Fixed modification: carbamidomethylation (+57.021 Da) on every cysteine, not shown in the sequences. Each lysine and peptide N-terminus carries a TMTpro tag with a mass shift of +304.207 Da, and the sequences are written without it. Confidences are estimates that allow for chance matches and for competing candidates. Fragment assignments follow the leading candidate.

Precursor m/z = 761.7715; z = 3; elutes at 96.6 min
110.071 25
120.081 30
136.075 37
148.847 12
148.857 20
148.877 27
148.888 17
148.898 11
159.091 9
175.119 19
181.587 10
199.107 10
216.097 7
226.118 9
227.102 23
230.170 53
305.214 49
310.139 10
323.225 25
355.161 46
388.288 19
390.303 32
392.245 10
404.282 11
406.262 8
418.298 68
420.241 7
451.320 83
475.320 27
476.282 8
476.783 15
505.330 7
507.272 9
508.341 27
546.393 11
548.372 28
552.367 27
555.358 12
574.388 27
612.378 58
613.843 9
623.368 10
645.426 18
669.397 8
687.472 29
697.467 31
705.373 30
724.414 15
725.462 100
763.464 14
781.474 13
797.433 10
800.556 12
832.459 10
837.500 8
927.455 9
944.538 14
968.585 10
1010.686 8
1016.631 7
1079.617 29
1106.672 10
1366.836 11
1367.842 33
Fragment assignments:
451.320,y1
552.367,y2
781.474,y5
944.538,y6
418.298,b1
555.358,b2
612.378,b3
725.462,b4
476.282,b6 2+
1079.617,b7
613.843,b8 2+
763.464,y5-H2O
390.303,a1
697.467,a4
199.107,PE-CO internal
227.102,PE internal
355.161,PEQ internal
110.071,imm H
120.081,imm F
136.075,imm Y
305.214,tag ion
Possible identities: {"LHGLPEQFLYGTATK": 0.99}
Elemental formula: C94[13C]14H169N21[15N]4O28; Theoretical neutral mass: 2282.2920 Da; Precursor error: +0.3 ppm; Matched intensity: 52%; Cleavages seen: 11 of 14; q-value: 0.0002; Order not shown by the fragments: P5-E6, G11-A13

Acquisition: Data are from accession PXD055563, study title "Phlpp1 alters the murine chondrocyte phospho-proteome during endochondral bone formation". The analysed material came from Mus musculus. Sample details: material: chondrocytes; extract: total protein (unenriched); fraction: 05. The protease used was trypsin. The peptides were measured on Orbitrap Fusion Lumos.